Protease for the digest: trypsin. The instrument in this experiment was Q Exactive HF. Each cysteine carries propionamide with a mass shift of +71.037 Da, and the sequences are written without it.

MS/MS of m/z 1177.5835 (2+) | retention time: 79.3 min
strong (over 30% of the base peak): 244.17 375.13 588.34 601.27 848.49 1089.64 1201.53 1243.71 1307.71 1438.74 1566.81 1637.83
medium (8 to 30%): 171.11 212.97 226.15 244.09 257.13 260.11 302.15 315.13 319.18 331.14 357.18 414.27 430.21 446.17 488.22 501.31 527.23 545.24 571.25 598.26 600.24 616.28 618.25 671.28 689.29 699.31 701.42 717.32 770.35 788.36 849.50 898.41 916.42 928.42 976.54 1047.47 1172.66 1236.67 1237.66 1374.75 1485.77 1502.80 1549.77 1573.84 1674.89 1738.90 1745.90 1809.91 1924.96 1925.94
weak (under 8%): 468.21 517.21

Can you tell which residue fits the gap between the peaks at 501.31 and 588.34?
Subtraction gives 87.03, which matches the residue mass of serine (S) (87.03).

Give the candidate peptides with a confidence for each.
1. VAMQDATAQMAM(+15.99)LQFISSGLPK (secure, 99%)

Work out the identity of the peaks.
m/z 244.17: y(2)
m/z 588.34: y(6)
m/z 1201.53: b(12)-CH4SO
m/z 1307.71: y(12)
m/z 1566.81: y(14)
m/z 1438.74: y(13)
m/z 848.49: y(8)
m/z 1243.71: y(12)-CH4SO
m/z 1637.83: y(15)
m/z 375.13: int MQD
m/z 1089.64: y(10)
m/z 1374.75: y(13)-CH4SO
m/z 1738.90: y(16)
m/z 701.42: y(7)
m/z 260.11: int MQ
m/z 976.54: y(9)
m/z 1236.67: y(11)
m/z 446.17: int AMQD
m/z 501.31: y(5)
m/z 1573.84: y(15)-CH4SO
m/z 699.31: b(7)-H2O
m/z 1502.80: y(14)-CH4SO
m/z 226.15: y(2)-H2O
m/z 171.11: b(2)
m/z 414.27: y(4)
m/z 1674.89: y(16)-CH4SO
m/z 545.24: b(5)
m/z 244.09: int QD
m/z 331.14: int AMQ
m/z 1549.77: y(14)-NH3
m/z 770.35: b(8)-H2O
m/z 788.36: b(8)
m/z 916.42: b(9)
m/z 1047.47: b(10)
m/z 315.13: int QDA
m/z 616.28: b(6)
m/z 1172.66: y(11)-CH4SO
m/z 430.21: b(4)
m/z 1809.91: y(17)
m/z 527.23: b(5)-H2O
m/z 898.41: b(9)-H2O
m/z 302.15: b(3)
m/z 717.32: b(7)
m/z 1924.96: y(18)
m/z 598.26: b(6)-H2O

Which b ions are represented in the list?
b2, b3, b4, b5, b6, b7, b8, b9 and b10.

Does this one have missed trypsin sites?
There are none.

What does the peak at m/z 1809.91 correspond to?
m/z 1809.91 is y(17): the last 17 residues (ATAQMAMLQFISSGLPK), charge 1+.

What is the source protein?
Aconitate hydratase, mitochondrial (ACO2, P20004), residues 96 to 117.